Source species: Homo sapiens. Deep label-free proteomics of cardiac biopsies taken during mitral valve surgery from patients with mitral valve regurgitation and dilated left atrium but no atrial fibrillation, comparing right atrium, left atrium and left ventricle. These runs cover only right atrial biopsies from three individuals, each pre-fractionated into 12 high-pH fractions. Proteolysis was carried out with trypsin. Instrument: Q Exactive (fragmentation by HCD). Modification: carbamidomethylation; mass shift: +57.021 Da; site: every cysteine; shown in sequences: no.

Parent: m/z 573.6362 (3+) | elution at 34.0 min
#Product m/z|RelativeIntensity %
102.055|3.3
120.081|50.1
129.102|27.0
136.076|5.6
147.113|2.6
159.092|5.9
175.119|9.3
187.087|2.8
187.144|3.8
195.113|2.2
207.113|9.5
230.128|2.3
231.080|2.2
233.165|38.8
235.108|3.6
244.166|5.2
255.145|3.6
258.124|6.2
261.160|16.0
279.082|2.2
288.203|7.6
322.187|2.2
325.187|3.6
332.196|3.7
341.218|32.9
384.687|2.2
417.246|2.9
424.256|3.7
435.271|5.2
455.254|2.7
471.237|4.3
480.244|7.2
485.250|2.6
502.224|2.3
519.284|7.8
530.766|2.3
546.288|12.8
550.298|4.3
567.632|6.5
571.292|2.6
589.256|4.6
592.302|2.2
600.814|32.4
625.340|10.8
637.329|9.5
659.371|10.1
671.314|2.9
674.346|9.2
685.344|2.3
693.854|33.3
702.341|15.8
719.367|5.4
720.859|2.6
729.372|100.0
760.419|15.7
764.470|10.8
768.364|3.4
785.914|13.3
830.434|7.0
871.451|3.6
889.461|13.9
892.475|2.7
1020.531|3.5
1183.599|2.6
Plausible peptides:
- TERDSLKETIEELR: confident, 99%
Molecular formula: C71H123N21O28
Explained intensity: 22%
Cleavages seen: 10 of 13
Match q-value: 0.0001
Protein: Protein Hook homolog 3 (HOOK3, Q86VS8)
Position in protein: 415-428
Taxon: Homo sapiens
Measured neutral mass: 1717.887 Da
Residues whose order the peaks leave open: T1-D4
Fragment annotation: 175.119 y1, 288.203 y2, 417.246 y3, 546.288 y4, 659.371 y5, 760.419 y6, 889.461 y7, 502.224 b4, 589.256 b5, 702.341 b6, 830.434 b7, 480.244 b8^2, 530.766 b9^2, 871.451 y7-18, 471.237 b8-18^2, 674.346 a6, 567.632 precursor-18^3, 102.055 imm(E)